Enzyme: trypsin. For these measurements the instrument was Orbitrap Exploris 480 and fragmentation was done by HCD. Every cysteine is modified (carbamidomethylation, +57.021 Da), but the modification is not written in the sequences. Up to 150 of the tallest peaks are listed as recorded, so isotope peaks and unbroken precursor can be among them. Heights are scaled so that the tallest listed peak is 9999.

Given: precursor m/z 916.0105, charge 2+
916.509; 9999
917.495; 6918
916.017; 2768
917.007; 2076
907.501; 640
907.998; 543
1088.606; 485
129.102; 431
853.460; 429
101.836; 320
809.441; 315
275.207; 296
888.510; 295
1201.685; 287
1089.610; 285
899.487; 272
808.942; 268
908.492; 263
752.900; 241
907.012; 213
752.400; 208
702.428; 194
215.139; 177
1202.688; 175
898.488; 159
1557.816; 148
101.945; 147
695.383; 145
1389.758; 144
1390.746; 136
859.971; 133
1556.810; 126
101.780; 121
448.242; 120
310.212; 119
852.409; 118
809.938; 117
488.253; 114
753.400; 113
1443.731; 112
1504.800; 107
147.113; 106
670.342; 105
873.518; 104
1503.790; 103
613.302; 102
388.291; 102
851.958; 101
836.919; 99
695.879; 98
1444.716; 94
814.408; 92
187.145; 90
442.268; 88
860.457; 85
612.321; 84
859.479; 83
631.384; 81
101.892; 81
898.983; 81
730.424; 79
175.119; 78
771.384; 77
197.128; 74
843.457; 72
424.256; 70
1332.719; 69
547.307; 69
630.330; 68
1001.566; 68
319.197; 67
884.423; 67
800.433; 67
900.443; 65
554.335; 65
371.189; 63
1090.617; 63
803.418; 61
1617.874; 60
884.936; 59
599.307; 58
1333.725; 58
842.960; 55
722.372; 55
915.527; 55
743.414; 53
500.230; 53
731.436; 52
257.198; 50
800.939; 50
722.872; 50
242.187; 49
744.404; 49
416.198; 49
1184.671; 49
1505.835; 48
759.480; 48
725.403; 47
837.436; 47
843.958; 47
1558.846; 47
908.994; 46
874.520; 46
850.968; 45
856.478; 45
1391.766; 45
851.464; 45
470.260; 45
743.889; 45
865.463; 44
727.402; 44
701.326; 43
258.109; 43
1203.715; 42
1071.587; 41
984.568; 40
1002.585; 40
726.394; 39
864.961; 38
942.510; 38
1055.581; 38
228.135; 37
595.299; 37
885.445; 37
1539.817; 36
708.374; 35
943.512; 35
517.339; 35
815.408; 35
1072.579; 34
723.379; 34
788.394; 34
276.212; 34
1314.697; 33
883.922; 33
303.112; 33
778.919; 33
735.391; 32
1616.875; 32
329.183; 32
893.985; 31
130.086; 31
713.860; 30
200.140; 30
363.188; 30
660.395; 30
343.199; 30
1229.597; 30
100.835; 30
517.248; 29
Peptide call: LTLNGMISQNKNEIKK
How sure: 99%
Next best: -
Modifications: none | Elemental formula: C78H139N23O25S | Monoisotopic mass: 1830.0033 Da | Mass error: +1.7 ppm | Matched intensity: 25% | Precursor neutral mass: 1830.006 Da | Residues whose order the peaks leave open: none
Labelled peaks: y1-18 at 129.102, y1-17 at 130.086, y1 at 147.113, a2 at 187.145, b2-18 at 197.128, int(LN-28) at 200.140, b2 at 215.139, int(LN) at 228.135, int(IK) at 242.187, y2-18 at 257.198, y2 at 275.207, y2 isotope at 276.212, int(NGM) at 303.112, b3-18 at 310.212, int(TLN) at 329.183, y3 at 388.291, int(LNGM) at 416.198, b4-18 at 424.256, b4 at 442.268, y4 at 517.339, b6-18 at 612.321, b6-17 at 613.302, b6 at 630.330, y5 at 631.384, y12(2+) at 695.383, y12(2+) isotope at 695.879, b13-17(2+) at 713.860, b13(2+) at 722.372, b13(2+) isotope at 722.872, b13(2+) 2nd isotope at 723.379, b7-18 at 725.403, b7-17 at 726.394, b7 at 743.414, y13-17(2+) at 743.889, y13(2+) at 752.400, y13(2+) isotope at 752.900, y13(2+) 2nd isotope at 753.400, y6 at 759.480, b14(2+) at 778.919, y14-17(2+) at 800.433, y14-17(2+) isotope at 800.939, y14(2+) at 808.942, y14(2+) isotope at 809.441, y14(2+) 2nd isotope at 809.938, b15(2+) at 842.960, b15(2+) isotope at 843.457, b15(2+) 2nd isotope at 843.958, y15-17(2+) at 850.968, y15-17(2+) isotope at 851.464, y7-17 at 856.478, y15(2+) at 859.479, y7 at 873.518, y7 isotope at 874.520, p-18(2+) at 907.012, p-17(2+) at 907.501, p-17(2+) isotope at 907.998, p-17(2+) 2nd isotope at 908.492, p-17(2+) 3rd isotope at 908.994, y8-17 at 984.568, y8 at 1001.566, y9-17 at 1071.587, y9 at 1088.606, y9 isotope at 1089.610, y9 2nd isotope at 1090.617, y10-17 at 1184.671, y10 at 1201.685, y10 isotope at 1202.688, b12 at 1314.697, y11 at 1332.719, y11 isotope at 1333.725, y12 at 1389.758, b13 at 1443.731, y13 at 1503.790, y13 isotope at 1504.800, b14 at 1556.810, b14 isotope at 1557.816, y14 at 1616.875, y14 isotope at 1617.874